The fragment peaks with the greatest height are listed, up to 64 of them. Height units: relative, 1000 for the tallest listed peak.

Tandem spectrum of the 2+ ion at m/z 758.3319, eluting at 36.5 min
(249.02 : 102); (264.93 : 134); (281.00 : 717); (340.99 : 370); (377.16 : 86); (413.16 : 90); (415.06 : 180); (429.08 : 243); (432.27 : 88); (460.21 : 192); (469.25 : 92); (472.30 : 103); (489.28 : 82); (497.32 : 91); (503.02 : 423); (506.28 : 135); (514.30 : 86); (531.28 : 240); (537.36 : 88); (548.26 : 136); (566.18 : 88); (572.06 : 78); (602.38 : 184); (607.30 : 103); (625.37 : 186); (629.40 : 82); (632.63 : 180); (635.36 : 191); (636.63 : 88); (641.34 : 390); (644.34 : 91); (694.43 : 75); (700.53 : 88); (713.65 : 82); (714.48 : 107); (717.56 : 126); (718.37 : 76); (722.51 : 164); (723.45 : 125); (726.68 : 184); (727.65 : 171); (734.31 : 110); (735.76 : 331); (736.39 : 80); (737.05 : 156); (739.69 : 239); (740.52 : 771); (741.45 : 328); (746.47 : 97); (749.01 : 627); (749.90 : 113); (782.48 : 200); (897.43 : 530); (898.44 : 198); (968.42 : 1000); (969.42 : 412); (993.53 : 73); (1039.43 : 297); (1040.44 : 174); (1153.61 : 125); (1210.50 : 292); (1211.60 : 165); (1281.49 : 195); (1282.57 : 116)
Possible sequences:
#1 AYAGNAADFEETEK	very high, 99%
Chemical formula: C65H94N16O26
Precursor error: -2.2 ppm
Explained intensity: 45%
Bonds covered: 10 of 13
Order not shown by the fragments: A1-Y2, T12-K14
Fragment ions: 377.16: y3; 506.28: y4; 635.36: y5; 782.48: y6; 897.43: y7; 968.42: y8; 1039.43: y9; 1153.61: y10; 1210.50: y11; 1281.49: y12; 641.34: y12++; 548.26: b6; 734.31: b8; 489.28: y4-NH3; 460.21: b5-NH3; 531.28: b6-NH3; 993.53: b10-NH3; 749.01: prec-H2O++; 898.44: y7 13C; 969.42: y8 13C; 1040.44: y9 13C; 1211.60: y11 13C; 1282.57: y12 13C

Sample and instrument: Proteins were subjected to digestion with trypsin. Mass spectrometer: LTQ Orbitrap Velos. Fragmentation method: CID. Fragment tolerance: 0.5 m/z.